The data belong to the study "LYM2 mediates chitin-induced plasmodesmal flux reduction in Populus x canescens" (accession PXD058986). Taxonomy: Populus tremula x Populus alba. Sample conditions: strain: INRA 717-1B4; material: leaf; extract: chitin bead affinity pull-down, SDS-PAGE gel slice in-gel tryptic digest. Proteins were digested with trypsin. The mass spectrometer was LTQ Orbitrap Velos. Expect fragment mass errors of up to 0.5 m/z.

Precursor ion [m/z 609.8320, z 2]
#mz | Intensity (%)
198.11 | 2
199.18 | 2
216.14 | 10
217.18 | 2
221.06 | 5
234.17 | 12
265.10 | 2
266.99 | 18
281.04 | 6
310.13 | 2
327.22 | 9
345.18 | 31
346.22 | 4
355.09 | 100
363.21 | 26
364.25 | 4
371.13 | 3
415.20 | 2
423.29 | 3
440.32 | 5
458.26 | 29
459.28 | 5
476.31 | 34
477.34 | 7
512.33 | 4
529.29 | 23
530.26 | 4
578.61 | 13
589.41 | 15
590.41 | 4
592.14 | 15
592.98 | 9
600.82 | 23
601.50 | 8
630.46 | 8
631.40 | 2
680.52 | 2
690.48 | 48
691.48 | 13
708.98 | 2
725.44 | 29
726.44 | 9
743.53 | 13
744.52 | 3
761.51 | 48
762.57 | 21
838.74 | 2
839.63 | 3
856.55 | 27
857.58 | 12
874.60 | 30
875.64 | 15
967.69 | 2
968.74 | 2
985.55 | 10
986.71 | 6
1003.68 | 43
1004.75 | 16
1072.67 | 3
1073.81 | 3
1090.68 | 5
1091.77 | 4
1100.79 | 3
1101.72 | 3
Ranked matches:
  [Carbamidomethyl]-ASELATLLESK	leaning, 75%
Annotation: y6 = 690.48; y7 = 761.51; y9 = 1003.68; y4 = 476.31; b3 = 345.18; y8 = 874.60; b7-H2O = 725.44; b4 = 458.26; b8 = 856.55; y3 = 363.21; parent-H2O++ = 600.82; b5 = 529.29; y7 isotope = 762.57; y9 isotope = 1004.75; y8 isotope = 875.64; y5 = 589.41; y6 isotope = 691.48; b7 = 743.53; y2 = 234.17; b9 = 985.55; b2 = 216.14; b7-H2O isotope = 726.44; b3-H2O = 327.22; b6 = 630.46; y4 isotope = 477.34; b9 isotope = 986.71; y10 = 1090.68; b4-H2O = 440.32; y3 isotope = 364.25; y5 isotope = 590.41; b5 isotope = 530.26; y10 isotope = 1091.77; b9-H2O = 967.69; b2-H2O = 198.11; b6 isotope = 631.40; b9-H2O isotope = 968.74